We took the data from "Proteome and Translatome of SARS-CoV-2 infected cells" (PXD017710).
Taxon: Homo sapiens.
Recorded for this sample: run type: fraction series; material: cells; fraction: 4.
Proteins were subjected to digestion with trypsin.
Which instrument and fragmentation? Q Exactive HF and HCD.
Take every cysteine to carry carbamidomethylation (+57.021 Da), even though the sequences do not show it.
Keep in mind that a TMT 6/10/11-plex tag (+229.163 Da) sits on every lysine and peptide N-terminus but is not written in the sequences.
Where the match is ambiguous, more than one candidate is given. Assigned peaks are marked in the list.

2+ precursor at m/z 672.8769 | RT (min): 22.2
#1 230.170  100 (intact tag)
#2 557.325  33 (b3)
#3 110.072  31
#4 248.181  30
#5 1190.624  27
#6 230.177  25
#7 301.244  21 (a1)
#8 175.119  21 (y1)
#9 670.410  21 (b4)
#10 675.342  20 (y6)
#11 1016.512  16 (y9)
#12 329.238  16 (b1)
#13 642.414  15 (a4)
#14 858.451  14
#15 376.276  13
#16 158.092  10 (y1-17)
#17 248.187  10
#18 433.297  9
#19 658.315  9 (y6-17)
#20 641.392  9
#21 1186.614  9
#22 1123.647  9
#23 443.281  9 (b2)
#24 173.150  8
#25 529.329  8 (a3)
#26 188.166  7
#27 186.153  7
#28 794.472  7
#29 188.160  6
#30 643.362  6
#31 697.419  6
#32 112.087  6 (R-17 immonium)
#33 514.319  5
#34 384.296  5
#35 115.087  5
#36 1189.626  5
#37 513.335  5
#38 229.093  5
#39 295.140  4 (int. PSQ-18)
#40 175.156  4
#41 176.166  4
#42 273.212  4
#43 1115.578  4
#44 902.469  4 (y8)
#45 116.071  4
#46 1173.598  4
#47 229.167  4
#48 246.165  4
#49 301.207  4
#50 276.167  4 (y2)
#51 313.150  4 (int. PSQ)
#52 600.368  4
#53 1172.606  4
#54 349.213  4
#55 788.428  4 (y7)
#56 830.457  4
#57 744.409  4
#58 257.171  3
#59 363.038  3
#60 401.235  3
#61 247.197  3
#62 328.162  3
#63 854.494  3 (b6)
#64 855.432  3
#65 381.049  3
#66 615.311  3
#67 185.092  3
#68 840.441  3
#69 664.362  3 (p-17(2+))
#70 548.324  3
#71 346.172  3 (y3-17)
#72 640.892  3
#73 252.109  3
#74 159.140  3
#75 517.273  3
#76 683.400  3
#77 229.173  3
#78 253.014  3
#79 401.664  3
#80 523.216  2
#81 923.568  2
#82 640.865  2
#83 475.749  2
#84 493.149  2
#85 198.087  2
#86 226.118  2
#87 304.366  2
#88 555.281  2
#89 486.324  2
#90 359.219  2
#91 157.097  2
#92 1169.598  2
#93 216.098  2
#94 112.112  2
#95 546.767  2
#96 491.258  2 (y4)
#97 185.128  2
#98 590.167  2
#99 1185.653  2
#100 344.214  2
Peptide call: VNNIPSQSTR (almost certain)
Elemental formula: C53[13C]4H98N17[15N]O19
Error: +2.4 ppm
Intensity explained: 45%
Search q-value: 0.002
Protein: Breast cancer type 1 susceptibility protein (BRCA1, P38398)
Organism: Homo sapiens
Observed mass: 1343.739 Da